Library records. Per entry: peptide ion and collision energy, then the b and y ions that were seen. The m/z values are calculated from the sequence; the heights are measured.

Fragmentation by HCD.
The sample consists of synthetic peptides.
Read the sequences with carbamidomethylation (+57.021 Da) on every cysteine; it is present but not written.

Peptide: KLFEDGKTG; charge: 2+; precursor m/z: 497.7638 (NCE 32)
1) 177.087  67.7 "y2"
2) 242.186  19.4 "b2"
3) 305.182  19.4 "y3"
4) 362.203  38.7 "y4"
5) 389.255  12.9 "b3"
6) 477.230  54.8 "y5"
7) 518.297  16.1 "b4"
8) 606.273  22.6 "y6"
9) 633.324  12.9 "b5"
10) 690.346  12.9 "b6"
11) 753.341  100.0 "y7"
12) 818.441  45.2 "b7"
13) 866.425  48.4 "y8"

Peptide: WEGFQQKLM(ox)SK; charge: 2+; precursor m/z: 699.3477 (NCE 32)
1) 147.113  38.1 "y1"
2) 234.145  81.0 "y2"
3) 316.129  96.8 "b2"
4) 373.151  52.4 "b3"
5) 381.180  49.2 "y3"
6) 439.742  4.8 "y7(2+)"
7) 494.264  52.4 "y4"
8) 513.276  11.1 "y8(2+)"
9) 520.219  11.1 "b4"
10) 541.787  90.5 "y9(2+)"
11) 606.308  44.4 "y10(2+)"
12) 622.359  42.8 "y5"
13) 648.278  11.1 "b5"
14) 750.418  31.7 "y6"
15) 776.336  3.2 "b6"
16) 878.476  31.7 "y7"
17) 904.431  6.3 "b7"
18) 1017.515  11.1 "b8"
19) 1025.545  12.7 "y8"
20) 1082.566  100.0 "y9"
21) 1164.551  6.3 "b9"
22) 1211.609  20.6 "y10"

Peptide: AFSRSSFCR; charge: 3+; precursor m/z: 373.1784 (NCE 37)
1) 175.119  80.0 "y1"
2) 219.113  5.0 "b2"
3) 335.150  26.0 "y2"
4) 406.695  9.0 "y6(2+)"
5) 450.211  94.0 "y7(2+)"
6) 482.218  23.0 "y3"
7) 523.745  34.0 "y8(2+)"
8) 569.250  33.0 "y4"
9) 656.282  100.0 "y5"

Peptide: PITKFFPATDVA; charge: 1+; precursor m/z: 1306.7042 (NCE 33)
1) 211.144  43.0 "b2"
2) 312.192  53.0 "b3"
3) 440.287  64.0 "b4"
4) 573.288  47.0 "y6"
5) 587.355  94.0 "b5"
6) 720.356  23.0 "y7"
7) 734.424  100.0 "b6"
8) 1118.588  11.0 "b10"

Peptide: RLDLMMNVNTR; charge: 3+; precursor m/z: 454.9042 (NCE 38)
1) 175.119  38.0 "y1"
2) 276.167  11.0 "y2"
3) 385.219  100.0 "b3"
4) 390.210  33.0 "y3"
5) 489.278  23.0 "y4"
6) 498.303  75.0 "b4"
7) 603.321  48.0 "y5"
8) 629.344  52.0 "b5"
9) 734.361  24.0 "y6"
10) 760.384  9.0 "b6"
11) 874.427  4.0 "b7"

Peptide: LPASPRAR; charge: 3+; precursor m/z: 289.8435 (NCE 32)
1) 175.119  20.0 "y1"
2) 246.156  12.0 "y2"
3) 250.159  23.0 "y4(2+)"
4) 293.675  28.0 "y5(2+)"
5) 329.193  100.0 "y6(2+)"
6) 369.213  9.0 "b4"
7) 377.720  64.0 "y7(2+)"
8) 499.310  11.0 "y4"
9) 586.342  14.0 "y5"
10) 657.379  17.0 "y6"

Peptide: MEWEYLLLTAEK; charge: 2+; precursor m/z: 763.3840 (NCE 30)
1) 147.113  9.0 "y1"
2) 261.090  72.0 "b2"
3) 276.155  11.0 "y2"
4) 347.193  18.0 "y3"
5) 447.170  23.0 "b3"
6) 448.240  52.0 "y4"
7) 561.324  39.0 "y5"
8) 576.212  20.0 "b4"
9) 633.342  3.0 "y10(2+)"
10) 674.408  48.0 "y6"
11) 739.276  5.0 "b5"
12) 787.492  58.0 "y7"
13) 852.360  3.0 "b6"
14) 950.556  100.0 "y8"
15) 965.444  3.0 "b7"
16) 1079.598  62.0 "y9"
17) 1265.678  57.0 "y10"
18) 1394.720  9.0 "y11"

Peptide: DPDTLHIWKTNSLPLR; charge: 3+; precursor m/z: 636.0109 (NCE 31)
1) 175.119  31.1 "y1"
2) 193.132  2.2 "y3(2+)"
3) 213.087  42.2 "b2"
4) 288.203  4.4 "y2"
5) 328.114  31.1 "b3"
6) 385.256  100.0 "y3"
7) 400.735  6.7 "y7(2+)"
8) 429.162  28.9 "b4"
9) 464.782  37.8 "y8(2+)"
10) 498.340  26.7 "y4"
11) 542.246  13.3 "b5"
12) 553.785  4.4 "b9(2+)"
13) 557.822  42.2 "y9(2+)"
14) 585.372  60.0 "y5"
15) 604.309  15.6 "b10(2+)"
16) 614.364  33.3 "y10(2+)"
17) 679.305  26.7 "b6"
18) 682.893  82.3 "y11(2+)"
19) 699.415  53.3 "y6"
20) 704.846  2.2 "b12(2+)"
21) 739.436  24.4 "y12(2+)"
22) 789.959  31.1 "y13(2+)"
23) 792.389  22.2 "b7"
24) 800.462  75.6 "y7"
25) 847.473  44.4 "y14(2+)"
26) 895.999  2.2 "y15(2+)"
27) 928.557  17.8 "y8"
28) 978.468  13.3 "b8"
29) 1106.563  2.2 "b9"
30) 1114.637  28.9 "y9"
31) 1227.721  6.7 "y10"

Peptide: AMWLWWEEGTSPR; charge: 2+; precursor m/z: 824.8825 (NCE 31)
1) 175.119  6.0 "y1"
2) 203.085  10.0 "b2"
3) 272.172  25.0 "y2"
4) 359.204  10.0 "y3"
5) 389.164  62.0 "b3"
6) 460.251  3.0 "y4"
7) 502.248  21.0 "b4"
8) 517.273  19.0 "y5"
9) 574.262  3.0 "y9(2+)"
10) 646.315  19.0 "y6"
11) 688.328  10.0 "b5"
12) 775.358  37.0 "y7"
13) 874.407  4.0 "b6"
14) 961.437  90.0 "y8"
15) 1147.517  100.0 "y9"
16) 1260.601  28.0 "y10"
17) 1446.680  8.0 "y11"

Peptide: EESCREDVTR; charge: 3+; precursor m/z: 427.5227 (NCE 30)
1) 175.119  9.0 "y1"
2) 259.092  1.0 "b2"
3) 276.167  15.0 "y2"
4) 375.235  18.0 "y3"
5) 388.206  24.0 "y6(2+)"
6) 468.222  33.0 "y7(2+)"
7) 490.262  10.0 "y4"
8) 511.738  100.0 "y8(2+)"
9) 576.259  12.0 "y9(2+)"
10) 619.305  5.0 "y5"

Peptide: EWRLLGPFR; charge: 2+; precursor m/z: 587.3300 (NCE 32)
1) 175.119  24.0 "y1"
2) 322.187  2.0 "y2"
3) 419.240  4.0 "y3"
4) 429.769  4.0 "y7(2+)"
5) 472.230  5.0 "b3"
6) 476.262  18.0 "y4"
7) 522.809  100.0 "y8(2+)"
8) 585.314  2.0 "b4"
9) 589.346  13.0 "y5"
10) 698.398  5.0 "b5"
11) 702.430  14.0 "y6"
12) 755.420  7.0 "b6"
13) 999.541  6.0 "b8"

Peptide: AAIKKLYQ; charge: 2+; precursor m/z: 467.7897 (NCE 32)
1) 143.081  27.0 "b2"
2) 147.076  90.0 "y1"
3) 256.166  5.0 "b3"
4) 310.140  29.0 "y2"
5) 340.211  7.0 "y5(2+)"
6) 396.753  40.0 "y6(2+)"
7) 423.224  3.0 "y3"
8) 432.271  42.0 "y7(2+)"
9) 512.355  12.0 "b5"
10) 551.319  38.0 "y4"
11) 625.440  23.0 "b6"
12) 679.414  100.0 "y5"
13) 788.503  21.0 "b7"
14) 792.498  41.0 "y6"
15) 863.535  7.0 "y7"